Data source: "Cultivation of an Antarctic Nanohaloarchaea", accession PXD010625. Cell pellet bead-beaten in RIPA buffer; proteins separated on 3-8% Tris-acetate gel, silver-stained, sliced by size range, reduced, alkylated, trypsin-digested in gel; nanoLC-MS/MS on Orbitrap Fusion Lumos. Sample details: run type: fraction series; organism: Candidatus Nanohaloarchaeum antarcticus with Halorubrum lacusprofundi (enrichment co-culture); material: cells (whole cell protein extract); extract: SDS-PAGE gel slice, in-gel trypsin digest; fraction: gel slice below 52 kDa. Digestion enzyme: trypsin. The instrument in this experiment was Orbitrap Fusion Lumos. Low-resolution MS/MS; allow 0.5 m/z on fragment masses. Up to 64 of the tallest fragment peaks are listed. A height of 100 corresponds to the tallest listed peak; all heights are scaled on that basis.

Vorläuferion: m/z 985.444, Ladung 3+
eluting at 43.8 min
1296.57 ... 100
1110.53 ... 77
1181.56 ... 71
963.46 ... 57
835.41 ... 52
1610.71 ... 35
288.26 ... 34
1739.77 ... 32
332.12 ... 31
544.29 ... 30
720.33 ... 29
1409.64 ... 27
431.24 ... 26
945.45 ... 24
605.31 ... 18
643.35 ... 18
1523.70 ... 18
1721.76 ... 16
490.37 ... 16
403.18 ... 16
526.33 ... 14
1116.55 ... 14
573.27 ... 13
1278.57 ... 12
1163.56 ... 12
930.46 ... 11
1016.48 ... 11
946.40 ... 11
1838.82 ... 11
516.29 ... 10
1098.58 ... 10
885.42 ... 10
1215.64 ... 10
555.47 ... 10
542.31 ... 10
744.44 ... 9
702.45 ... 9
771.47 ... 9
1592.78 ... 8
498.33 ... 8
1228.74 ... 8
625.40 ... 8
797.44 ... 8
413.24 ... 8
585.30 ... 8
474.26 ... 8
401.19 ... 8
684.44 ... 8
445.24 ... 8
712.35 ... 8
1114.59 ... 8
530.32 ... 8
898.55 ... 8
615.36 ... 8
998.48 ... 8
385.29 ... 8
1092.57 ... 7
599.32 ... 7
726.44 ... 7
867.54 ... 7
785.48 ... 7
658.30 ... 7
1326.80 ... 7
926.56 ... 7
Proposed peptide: TDDVLVTADWVESNLDAFQDDDSDLR, 99%
Mods: none | Chemical formula: C125H188N32O51 | Matched intensity: 80% | Cleavages seen: 20 of 25 | Residues the ladder does not order: T1-D3, A8-D9, S23-D24, L25-R26
Marked peaks:
y2	288.26
b3	332.12
y3-H2O	385.29
y3 or a4	403.18
b4-H2O	413.24
b4	431.24
y4	490.37
a5	516.29
b5-H2O	526.33
b5	544.29
y5	605.31
a6	615.36
b6-H2O	625.40
b6	643.35
y6	720.33
b7-H2O	726.44
b7	744.44
b8-H2O	797.44
y7	835.41
b9	930.46
y8-H2O	945.45
y8	963.46
y9-H2O	1092.57
b10-H2O	1098.58
y9	1110.53
b10	1116.55
y10-H2O	1163.56
y10	1181.56
b11	1215.64
y11-H2O	1278.57
y11	1296.57
b12-H2O	1326.80
y12	1409.64
y13	1523.70
y14	1610.71
y15-H2O	1721.76
y15	1739.77
y16	1838.82